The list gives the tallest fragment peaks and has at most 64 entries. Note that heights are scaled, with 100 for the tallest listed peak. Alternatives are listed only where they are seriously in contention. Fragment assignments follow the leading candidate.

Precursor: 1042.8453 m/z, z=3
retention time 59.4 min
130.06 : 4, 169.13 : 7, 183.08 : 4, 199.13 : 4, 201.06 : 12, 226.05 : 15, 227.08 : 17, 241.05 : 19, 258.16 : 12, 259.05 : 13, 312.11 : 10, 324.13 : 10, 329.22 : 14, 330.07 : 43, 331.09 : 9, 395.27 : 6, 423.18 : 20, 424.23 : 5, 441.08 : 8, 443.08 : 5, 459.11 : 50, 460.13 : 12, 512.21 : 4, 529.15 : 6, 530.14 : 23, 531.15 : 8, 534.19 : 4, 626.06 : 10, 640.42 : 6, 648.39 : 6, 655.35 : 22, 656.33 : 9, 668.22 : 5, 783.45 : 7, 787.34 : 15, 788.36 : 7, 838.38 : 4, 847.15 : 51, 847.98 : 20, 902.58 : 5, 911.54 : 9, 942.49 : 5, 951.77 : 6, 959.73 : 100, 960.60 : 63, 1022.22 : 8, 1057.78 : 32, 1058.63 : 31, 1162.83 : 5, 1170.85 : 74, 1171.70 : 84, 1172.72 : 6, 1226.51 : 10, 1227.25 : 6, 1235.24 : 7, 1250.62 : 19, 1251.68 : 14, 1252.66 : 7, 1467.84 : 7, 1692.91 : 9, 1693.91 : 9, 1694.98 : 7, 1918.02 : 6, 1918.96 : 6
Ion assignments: b1 at 130.06 | b2-H2O at 241.05 | b2 at 259.05 | b3-H2O at 312.11 | b3 at 330.07 | b4-H2O at 441.08 | b4 at 459.11 | b4 13C at 460.13 | b5-H2O at 512.21 | b5 at 530.14 | b5 13C at 531.15 | y12^2 at 626.06 | y7 at 655.35 | y7 13C at 656.33 | y8 at 783.45 | b7 at 787.34 | b7 13C at 788.36 | y16^2 at 847.15 | y9 at 911.54 | y18^2 at 959.73 | y20^2 at 1057.78 | y22^2 at 1170.85 | y23-NH3^2 or y23-H2O^2 at 1226.51 | y23^2 at 1235.24 | y12 at 1250.62 | y12 13C at 1251.68 | b28-H2O^2 at 1467.84 | y16 at 1692.91 | y16 13C at 1693.91 | y18 at 1918.02 | y18 13C at 1918.96
ID: (ac)-SEAEAQEPEPVPQPESEPEIQKPGIAAAR
Confidence in the match: 0.99
Other candidates: none found
Modifications: acetylation on the N-terminus; Elemental formula: C134H212N36O50; Theoretical neutral mass: 3125.5153 Da; Neutral mass: 3125.514 Da; Order not shown by the fragments: P8-E9, P10-V11, P12-Q13, P14-E17, P18-I20, P23-R29

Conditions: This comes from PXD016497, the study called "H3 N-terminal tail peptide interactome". The biological material was derived from Xenopus laevis. Conditions of this sample: material: egg extract; extract: biotinylated H3.3 N-terminal tail peptide pull-down, streptavidin beads. Cleavage enzyme: trypsin. Instrument: Orbitrap Fusion; fragmentation: HCD. MS2 resolution: low (0.5 m/z tolerance).